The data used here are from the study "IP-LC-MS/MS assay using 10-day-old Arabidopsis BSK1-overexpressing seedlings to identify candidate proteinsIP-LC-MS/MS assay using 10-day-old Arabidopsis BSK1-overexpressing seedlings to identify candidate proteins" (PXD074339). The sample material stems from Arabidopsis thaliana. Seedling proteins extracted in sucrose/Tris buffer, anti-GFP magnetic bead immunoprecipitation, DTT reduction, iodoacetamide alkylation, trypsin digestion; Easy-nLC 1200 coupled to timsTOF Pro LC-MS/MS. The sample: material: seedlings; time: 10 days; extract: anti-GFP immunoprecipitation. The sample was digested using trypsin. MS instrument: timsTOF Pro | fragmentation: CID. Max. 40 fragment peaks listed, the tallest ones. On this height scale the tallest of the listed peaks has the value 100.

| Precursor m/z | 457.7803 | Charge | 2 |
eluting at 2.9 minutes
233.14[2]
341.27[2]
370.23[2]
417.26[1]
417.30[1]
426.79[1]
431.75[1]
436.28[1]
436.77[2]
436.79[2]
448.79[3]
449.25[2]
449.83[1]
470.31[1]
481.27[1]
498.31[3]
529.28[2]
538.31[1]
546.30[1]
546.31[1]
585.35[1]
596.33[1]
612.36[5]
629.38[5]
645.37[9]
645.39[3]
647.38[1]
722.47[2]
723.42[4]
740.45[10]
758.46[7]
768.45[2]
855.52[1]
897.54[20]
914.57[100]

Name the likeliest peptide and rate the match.
RIVEGGKR, 0.99

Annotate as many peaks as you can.
341.27 -> a3+; 417.26 -> y4+; 498.31 -> b4+; 529.28 -> y5-NH3+; 538.31 -> b5-NH3+; 546.31 -> y5+; 612.36 -> b6+; 723.42 -> b7-NH3+; 740.45 -> b7+; 758.46 -> y7+; 914.57 -> precursor+